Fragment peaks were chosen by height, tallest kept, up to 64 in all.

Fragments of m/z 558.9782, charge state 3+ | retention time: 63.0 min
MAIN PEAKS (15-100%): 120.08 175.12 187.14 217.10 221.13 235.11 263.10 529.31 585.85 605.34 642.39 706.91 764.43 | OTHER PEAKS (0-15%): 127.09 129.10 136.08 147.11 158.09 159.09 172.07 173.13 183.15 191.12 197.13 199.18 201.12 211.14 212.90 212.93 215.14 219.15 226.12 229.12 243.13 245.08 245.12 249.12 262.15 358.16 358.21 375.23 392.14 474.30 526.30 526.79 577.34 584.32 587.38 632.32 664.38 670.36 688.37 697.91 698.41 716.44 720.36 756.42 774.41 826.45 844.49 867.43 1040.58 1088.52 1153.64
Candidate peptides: {"FDELLGRQELVLSR": "confident, 99%"}
Modifications: none
Chemical formula: C74H123N21O23
Monoisotopic mass: 1673.9101 Da
Explained intensity: 67%
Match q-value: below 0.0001
Peak annotations: [(120.08, "immonium F"), (158.09, "y1-NH3"), (173.13, "internal-LS-CO"), (175.12, "y1"), (201.12, "internal-LS"), (215.14, "internal-EL-CO"), (235.11, "a2"), (243.13, "internal-EL"), (245.08, "internal-DE"), (245.12, "y2-NH3"), (262.15, "y2"), (263.10, "b2"), (358.16, "internal-DEL"), (358.21, "y3-NH3"), (375.23, "y3"), (392.14, "b3"), (474.30, "y4"), (529.31, "y9++"), (577.34, "y10-NH3++"), (585.85, "y10++"), (587.38, "y5"), (642.39, "y11++"), (697.91, "y12-H2O++"), (698.41, "y6-H2O"), (706.91, "y12++"), (764.43, "y13++"), (844.49, "y7"), (1040.58, "y9-NH3"), (1088.52, "b9")]

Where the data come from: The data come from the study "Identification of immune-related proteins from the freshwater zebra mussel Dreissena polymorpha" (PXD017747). The biological source of the sample is Dreissena polymorpha. Digested with trypsin. The spectra were recorded on Q Exactive HF.